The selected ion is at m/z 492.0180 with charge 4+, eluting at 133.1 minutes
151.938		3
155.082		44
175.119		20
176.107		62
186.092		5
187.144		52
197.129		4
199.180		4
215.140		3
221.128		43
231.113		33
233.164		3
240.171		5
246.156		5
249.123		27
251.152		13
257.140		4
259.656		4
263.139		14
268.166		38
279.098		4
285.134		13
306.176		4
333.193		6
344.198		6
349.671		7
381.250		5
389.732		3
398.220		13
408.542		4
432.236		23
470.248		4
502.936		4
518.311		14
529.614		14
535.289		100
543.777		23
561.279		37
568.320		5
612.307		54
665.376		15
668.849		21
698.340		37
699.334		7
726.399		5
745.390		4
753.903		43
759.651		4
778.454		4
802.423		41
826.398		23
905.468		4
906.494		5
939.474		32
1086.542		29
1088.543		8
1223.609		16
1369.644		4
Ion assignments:
  175.119 y(1)
  246.156 y(2)
  432.236 y(3)
  561.279 y(4)
  698.340 y(5)
  349.671 y(5)++
  826.398 y(6)
  939.474 y(7)
  470.248 y(7)++
  1086.542 y(8)
  543.777 y(8)++
  1223.609 y(9)
  612.307 y(9)++
  408.542 y(9)+++
  668.849 y(10)++
  753.903 y(12)++
  502.936 y(12)+++
  802.423 y(13)++
  535.289 y(13)+++
  249.123 b(2)
  745.390 y(12)-NH3++
  231.113 b(2)-H2O
  344.198 b(3)-H2O
  221.128 a(2)
  155.082 PG internal
  187.144 TI-CO internal
  197.129 TI-H2O internal
  215.140 TI internal
  251.152 LH internal
  257.140 HF-CO internal
  268.166 IPG internal
  285.134 HF internal
  381.250 IPGI internal
  398.220 LHF internal
  518.311 PGILH internal
  665.376 PGILHF internal
Best candidate: FTIPGILHFIQHEWAR (99%)
Monoisotopic mass: 1964.0421 Da; Intensity explained: 83%; Bond coverage: 13 of 15; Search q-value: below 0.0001; Taxon: Nematostella vectensis; Residues whose order the peaks leave open: F1-T2, G5-I6

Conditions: The sample was taken from Nematostella vectensis. Protein digestion was performed with trypsin. How were the spectra acquired? On Q Exactive, using HCD.